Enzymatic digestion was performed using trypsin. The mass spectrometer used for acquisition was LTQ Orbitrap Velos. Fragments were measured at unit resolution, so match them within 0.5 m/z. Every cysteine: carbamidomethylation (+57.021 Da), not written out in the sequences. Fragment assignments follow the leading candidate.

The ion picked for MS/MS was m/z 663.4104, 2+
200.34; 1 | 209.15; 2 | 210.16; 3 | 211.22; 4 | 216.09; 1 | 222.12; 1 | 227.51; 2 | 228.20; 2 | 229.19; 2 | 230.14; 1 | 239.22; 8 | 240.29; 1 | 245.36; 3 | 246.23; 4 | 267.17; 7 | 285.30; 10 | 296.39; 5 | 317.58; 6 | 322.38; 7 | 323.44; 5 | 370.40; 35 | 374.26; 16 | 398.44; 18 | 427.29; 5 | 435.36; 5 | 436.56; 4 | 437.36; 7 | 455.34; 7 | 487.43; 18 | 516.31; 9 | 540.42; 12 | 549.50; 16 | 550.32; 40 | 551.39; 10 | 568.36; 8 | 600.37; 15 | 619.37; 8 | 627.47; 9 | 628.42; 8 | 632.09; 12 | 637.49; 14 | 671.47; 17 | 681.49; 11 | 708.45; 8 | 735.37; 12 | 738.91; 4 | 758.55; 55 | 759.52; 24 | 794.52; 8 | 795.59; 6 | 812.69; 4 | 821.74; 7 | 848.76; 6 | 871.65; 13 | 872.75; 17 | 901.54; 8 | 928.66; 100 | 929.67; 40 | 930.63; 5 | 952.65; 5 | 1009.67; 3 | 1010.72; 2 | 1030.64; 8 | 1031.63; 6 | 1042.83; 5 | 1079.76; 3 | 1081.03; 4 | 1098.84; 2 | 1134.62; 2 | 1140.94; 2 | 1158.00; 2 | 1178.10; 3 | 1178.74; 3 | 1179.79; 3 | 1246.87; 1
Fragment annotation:
ion	m/z
y2 +VK	246.23
y4 +GA	374.26
y5 +I	487.43
y6 +I	600.37
y7 +A	671.47
y8 +S	758.55
y9 +L	871.65
y10 +G	928.66
y12 +GI	1098.84
b4	285.30
b5 +I	398.44
b6 +G	455.34
b7 +L	568.36
b11	952.65
b12 +G	1009.67
b14 +AV	1179.79
y2-NH3	229.19
b3-H2O	210.16
b4-H2O	267.17
b6-H2O	437.36
b8-H2O	637.49
b9-H2O	708.45
a5	370.40
a6	427.29
a7	540.42
a8	627.47
y12++ or b7-H2O	550.32
y8 13C	759.52
y10 13C	929.67
Ranked matches:
1. GLGGIGLSAIIGAVK: almost certain, 99%
Modifications: none
Elemental formula: C60H108N16O17
Share of listed intensity explained: 66%
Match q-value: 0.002
Specificity: one end was not made by the enzyme
Order taken from the database: G1-G3